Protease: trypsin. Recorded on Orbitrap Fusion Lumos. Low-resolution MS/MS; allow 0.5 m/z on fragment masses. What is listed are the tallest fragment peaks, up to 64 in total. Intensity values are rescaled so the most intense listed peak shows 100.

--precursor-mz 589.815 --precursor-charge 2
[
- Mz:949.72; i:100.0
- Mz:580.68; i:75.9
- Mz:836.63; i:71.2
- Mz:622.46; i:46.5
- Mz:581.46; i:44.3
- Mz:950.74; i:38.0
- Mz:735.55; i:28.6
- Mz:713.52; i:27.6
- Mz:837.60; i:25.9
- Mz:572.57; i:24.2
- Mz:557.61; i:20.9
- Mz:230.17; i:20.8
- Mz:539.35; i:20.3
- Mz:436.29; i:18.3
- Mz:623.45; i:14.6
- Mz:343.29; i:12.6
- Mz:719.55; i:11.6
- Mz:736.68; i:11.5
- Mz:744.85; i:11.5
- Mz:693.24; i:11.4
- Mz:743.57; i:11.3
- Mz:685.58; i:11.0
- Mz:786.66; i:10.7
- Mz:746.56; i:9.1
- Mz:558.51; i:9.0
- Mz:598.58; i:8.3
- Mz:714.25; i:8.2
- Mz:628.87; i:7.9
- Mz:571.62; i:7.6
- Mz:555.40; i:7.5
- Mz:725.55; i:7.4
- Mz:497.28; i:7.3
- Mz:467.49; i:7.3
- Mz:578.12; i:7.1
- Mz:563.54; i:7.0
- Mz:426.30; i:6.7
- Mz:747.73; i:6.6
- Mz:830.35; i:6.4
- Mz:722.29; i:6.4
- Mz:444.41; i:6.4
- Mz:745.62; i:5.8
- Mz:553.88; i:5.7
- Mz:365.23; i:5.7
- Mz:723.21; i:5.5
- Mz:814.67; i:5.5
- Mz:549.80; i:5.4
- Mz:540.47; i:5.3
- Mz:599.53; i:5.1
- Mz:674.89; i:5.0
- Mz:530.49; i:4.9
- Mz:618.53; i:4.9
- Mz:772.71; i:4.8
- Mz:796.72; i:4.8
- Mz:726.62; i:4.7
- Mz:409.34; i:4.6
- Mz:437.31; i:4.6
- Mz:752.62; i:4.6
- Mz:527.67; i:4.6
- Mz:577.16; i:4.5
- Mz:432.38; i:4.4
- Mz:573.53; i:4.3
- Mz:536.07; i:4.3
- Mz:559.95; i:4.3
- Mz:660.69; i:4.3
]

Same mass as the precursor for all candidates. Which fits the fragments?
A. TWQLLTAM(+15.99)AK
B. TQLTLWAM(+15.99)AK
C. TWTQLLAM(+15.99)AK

Option: B; peptide: TQLTLWAM(+15.99)AK. Count of matched b and y ions: 5 for A, 13 for B and 6 for C.

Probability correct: 99%
Peak identities: 365.23 [y3]; 436.29 [y4]; 622.46 [y5]; 735.55 [y6]; 836.63 [y7]; 949.72 [y8]; 230.17 [b2]; 343.29 [b3]; 444.41 [b4]; 557.61 [b5]; 743.57 [b6]; 814.67 [b7]; 426.30 [b4-H2O]; 725.55 [b6-H2O]; 796.72 [b7-H2O]; 539.35 [b5-H2O or y9++]; 580.68 [precursor-H2O++]; 437.31 [y4 isotope]; 558.51 [b5 isotope]; 623.45 [y5 isotope]; 736.68 [y6 isotope]; 837.60 [y7 isotope]; 950.74 [y8 isotope]